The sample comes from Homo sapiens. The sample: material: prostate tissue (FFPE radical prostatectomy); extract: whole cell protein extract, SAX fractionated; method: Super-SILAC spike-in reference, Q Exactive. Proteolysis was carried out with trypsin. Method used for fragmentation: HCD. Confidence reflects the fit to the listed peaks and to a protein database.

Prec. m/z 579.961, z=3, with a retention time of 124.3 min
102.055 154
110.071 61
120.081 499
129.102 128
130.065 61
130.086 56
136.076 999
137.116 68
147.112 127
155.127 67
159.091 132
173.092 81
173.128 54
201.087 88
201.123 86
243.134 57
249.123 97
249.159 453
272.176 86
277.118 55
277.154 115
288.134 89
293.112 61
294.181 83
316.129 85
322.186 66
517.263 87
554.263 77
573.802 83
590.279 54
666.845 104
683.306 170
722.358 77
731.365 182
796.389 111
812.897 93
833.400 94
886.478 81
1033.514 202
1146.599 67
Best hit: LYEWISIDKDEAGAK (0.99)
Molecular formula: C79H120N18O26
Matched intensity: 71%
Cleavages seen: 8 of 14
Marked peaks: 102.055 E immonium, 129.102 y1-18, 130.086 y1-17, 136.076 Y immonium, 147.112 y1, 159.091 W immonium, 173.092 int. EA-28, 201.087 int. EA, 201.123 y2-17, 249.159 a2, 277.154 b2, 288.134 int. EW-28, 293.112 int. YE, 316.129 int. EW, 517.263 y10^2, 573.802 y11^2, 590.279 y6, 666.845 y12^2, 722.358 y13-18^2, 731.365 y13^2, 796.389 b14^2, 812.897 y14^2, 833.400 y8, 1033.514 y10, 1146.599 y11